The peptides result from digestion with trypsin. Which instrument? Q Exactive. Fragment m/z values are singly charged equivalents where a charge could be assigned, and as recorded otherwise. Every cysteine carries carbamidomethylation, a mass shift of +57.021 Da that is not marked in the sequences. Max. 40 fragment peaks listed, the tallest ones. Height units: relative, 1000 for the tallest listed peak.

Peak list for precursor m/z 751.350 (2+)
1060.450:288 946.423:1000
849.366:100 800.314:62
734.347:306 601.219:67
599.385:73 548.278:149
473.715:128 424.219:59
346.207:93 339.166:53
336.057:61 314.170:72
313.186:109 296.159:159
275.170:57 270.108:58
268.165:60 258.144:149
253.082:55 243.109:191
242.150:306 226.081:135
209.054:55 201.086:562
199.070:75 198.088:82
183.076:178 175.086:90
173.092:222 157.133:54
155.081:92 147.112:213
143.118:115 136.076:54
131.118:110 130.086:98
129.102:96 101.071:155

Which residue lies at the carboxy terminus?
K, that is, lysine.

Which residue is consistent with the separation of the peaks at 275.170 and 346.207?
The gap equals 71.037 and corresponds to alanine (A), which has a residue mass of 71.037.

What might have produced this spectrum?
EALQNPDGEW(ox)AQK - 90%

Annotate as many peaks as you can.
immonium Q 101.071; y1-H2O 129.102; y1-NH3 130.086; y1 147.112; a2 173.092; b2-H2O 183.076; b2 201.086; internal LQ 242.150; internal QN 243.109; y2-NH3 258.144; internal PDG 270.108; y2 275.170; b3-H2O 296.159; internal ALQ 313.186; b3 314.170; y3 346.207; b4-H2O 424.219; y8^2 473.715; y4 548.278; internal PDGEW(ox) 601.219; y6 734.347; y7 849.366; y8 946.423